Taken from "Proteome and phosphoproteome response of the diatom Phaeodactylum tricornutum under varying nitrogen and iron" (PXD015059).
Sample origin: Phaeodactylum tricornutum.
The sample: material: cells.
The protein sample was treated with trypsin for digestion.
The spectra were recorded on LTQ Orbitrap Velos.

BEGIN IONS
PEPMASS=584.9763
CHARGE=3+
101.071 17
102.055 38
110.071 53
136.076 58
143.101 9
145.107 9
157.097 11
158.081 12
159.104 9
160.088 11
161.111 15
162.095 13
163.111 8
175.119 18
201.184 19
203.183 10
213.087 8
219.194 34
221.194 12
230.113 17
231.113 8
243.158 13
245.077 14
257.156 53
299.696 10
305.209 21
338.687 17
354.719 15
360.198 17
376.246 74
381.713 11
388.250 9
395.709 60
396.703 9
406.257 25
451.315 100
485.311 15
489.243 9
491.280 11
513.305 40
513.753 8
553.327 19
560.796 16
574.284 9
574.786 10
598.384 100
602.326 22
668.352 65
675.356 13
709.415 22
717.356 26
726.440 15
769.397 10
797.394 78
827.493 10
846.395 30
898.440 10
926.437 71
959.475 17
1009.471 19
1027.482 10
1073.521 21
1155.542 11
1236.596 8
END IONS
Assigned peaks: 451.32 [y1 +K[iTRAQ8plex]] | 598.38 [y2 +F] | 299.70 [y2(2+)] | 726.44 [y3 +Q] | 827.49 [y4 +T] | 406.26 [b1 +[iTRAQ8plex]-T] | 553.33 [b2 +F] | 668.35 [b3 +D] | 797.39 [b4 +E] | 926.44 [b5 +E] | 1027.48 [b6 +T] | 1155.54 [b7 +Q] | 709.42 [y3-NH3] | 1009.47 [b6-H2O] | 769.40 [a4] | 898.44 [a5] | 101.07 [immonium Q] | 102.06 [immonium E] | 305.21 [whole tag]
Candidate: [iTRAQ8plex]-TFDEETQFK[iTRAQ8plex]
Confidence in the match: 99%
Modifications: an iTRAQ 8-plex tag on the N-terminus and an iTRAQ 8-plex tag on K9 | Molecular formula: C65[13C]14H121N17[15N]2O25 | Calculated mass: 1751.9191 Da | Matched intensity: 42% | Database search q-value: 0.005 | Neutral mass: 1751.907 Da | Peptide ends: one end was not made by the enzyme